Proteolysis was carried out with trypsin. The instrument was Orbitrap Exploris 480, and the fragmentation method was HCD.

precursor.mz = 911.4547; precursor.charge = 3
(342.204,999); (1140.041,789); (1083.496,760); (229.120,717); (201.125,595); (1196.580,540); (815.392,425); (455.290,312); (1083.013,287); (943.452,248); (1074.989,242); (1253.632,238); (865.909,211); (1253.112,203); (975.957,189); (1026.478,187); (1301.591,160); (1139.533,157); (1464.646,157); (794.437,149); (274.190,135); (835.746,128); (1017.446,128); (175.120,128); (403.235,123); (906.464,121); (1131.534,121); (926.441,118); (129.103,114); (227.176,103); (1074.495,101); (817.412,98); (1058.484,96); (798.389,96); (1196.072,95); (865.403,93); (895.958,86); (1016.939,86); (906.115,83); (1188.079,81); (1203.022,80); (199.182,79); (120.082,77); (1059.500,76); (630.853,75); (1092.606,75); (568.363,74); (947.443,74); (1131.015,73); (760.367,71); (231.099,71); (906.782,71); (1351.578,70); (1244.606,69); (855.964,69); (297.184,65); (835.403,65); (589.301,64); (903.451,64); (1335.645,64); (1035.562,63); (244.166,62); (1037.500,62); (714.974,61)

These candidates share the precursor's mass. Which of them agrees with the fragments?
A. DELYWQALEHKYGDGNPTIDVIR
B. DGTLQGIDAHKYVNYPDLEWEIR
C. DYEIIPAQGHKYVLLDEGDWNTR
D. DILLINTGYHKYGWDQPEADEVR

D fits best. Matching b and y ions: 3 for A, 1 for B, 1 for C and 16 for D.

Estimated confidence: near certain, 99%
Fragment ions: 175.120 y1, 274.190 y2, 403.235 y3, 589.301 y5, 815.392 y7, 943.452 y8, 1058.484 y9, 1301.591 y11, 1464.646 y12, 865.403 y14²⁺, 1083.013 y18²⁺, 1139.533 y19²⁺, 1196.072 y20²⁺, 229.120 b2, 342.204 b3, 455.290 b4, 568.363 b5, 926.441 y8-NH3, 1017.446 y17-NH3²⁺, 1074.495 y18-NH3²⁺, 1131.015 y19-NH3²⁺, 201.125 a2, 199.182 internal IL-CO, 227.176 internal IL, 1074.989 y18-NH3²⁺ isotope